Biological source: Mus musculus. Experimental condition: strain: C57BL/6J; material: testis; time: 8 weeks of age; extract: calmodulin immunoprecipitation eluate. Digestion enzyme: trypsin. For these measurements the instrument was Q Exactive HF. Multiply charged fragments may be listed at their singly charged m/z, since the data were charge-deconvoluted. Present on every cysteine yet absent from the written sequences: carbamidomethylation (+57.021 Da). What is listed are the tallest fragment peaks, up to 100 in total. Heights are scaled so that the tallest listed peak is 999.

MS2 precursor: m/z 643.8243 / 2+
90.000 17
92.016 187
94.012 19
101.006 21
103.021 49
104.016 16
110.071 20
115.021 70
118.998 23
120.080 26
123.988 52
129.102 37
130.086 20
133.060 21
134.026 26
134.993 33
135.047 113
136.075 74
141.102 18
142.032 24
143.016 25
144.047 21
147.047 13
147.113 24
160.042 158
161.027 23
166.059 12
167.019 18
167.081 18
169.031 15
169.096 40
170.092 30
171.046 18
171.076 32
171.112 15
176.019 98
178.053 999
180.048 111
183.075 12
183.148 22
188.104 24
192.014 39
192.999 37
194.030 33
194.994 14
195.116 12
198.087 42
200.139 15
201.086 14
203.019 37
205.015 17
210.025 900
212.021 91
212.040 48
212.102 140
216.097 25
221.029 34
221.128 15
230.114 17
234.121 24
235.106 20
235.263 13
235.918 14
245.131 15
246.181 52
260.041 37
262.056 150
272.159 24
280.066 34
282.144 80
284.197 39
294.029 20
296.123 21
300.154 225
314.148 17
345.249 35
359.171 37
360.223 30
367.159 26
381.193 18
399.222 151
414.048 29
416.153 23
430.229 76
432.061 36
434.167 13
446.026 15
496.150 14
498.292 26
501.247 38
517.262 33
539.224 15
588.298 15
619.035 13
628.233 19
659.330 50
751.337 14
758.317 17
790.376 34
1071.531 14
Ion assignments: 147.113 -> y1 +K; 430.229 -> y4 +PGE; 517.262 -> y5 +S; 588.298 -> y6 +A; 659.330 -> y7 +A; 790.376 -> y8 +M; 216.097 -> b2 +QS; 129.102 -> y1-H2O; 130.086 -> y1-NH3; 198.087 -> b2-H2O; 296.123 -> b3-NH3; 367.159 -> b4-NH3; 188.104 -> a2
Potential peptides:
1. QSPALMAASPGEK: 0.60
2. QSPAIMAASPGEK: 0.30